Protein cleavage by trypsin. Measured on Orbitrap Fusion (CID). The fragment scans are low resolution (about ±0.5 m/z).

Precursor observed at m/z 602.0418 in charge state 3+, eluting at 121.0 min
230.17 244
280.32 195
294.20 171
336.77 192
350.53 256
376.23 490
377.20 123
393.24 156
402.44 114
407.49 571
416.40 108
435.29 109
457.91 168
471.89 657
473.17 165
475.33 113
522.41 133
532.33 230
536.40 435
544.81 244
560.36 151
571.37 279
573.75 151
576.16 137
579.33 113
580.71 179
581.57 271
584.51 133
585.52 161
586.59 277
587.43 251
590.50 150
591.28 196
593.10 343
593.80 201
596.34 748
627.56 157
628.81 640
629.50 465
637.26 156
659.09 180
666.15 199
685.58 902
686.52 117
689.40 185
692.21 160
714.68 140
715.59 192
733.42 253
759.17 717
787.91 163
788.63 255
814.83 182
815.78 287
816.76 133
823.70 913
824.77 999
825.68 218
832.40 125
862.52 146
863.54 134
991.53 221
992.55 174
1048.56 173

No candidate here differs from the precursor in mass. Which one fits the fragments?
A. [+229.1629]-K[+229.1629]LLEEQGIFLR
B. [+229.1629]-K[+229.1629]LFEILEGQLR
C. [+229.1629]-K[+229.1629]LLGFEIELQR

A fits best. Matched b and y ion counts: 14 for A, 9 for B and 10 for C.

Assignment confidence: 99%
Labelled peaks: 407.49 [b3++], 435.29 [y3], 471.89 [b4++], 536.40 [b5++], 596.34 [parent-H2O+++], 628.81 [b7++], 685.58 [b8++], 733.42 [y6], 759.17 [b9++], 815.78 [b10++], 862.52 [y7], 991.53 [y8], 992.55 [y8 13C]